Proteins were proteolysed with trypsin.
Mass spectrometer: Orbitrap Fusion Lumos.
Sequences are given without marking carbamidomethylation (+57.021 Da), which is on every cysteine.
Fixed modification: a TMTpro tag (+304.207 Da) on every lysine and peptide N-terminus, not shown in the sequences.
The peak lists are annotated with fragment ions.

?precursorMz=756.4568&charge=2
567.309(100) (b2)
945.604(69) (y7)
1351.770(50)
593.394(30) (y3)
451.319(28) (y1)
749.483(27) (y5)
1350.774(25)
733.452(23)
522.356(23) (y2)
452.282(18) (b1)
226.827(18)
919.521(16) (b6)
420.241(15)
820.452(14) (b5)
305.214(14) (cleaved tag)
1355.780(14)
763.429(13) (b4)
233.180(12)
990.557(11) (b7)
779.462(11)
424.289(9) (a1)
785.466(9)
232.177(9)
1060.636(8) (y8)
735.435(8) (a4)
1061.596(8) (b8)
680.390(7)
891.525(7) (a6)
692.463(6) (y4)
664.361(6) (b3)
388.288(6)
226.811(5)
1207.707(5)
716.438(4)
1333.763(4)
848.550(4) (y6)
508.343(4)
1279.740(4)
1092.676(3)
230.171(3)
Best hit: FDPVGVAAK, confident, 99%
Modifications: only the fixed ones; Formula: C58[13C]14H116N12[15N]4O18; Precursor error: -0.9 ppm; Matched intensity: 65%; Bonds covered: 8 of 8; Measured neutral mass: 1510.899 Da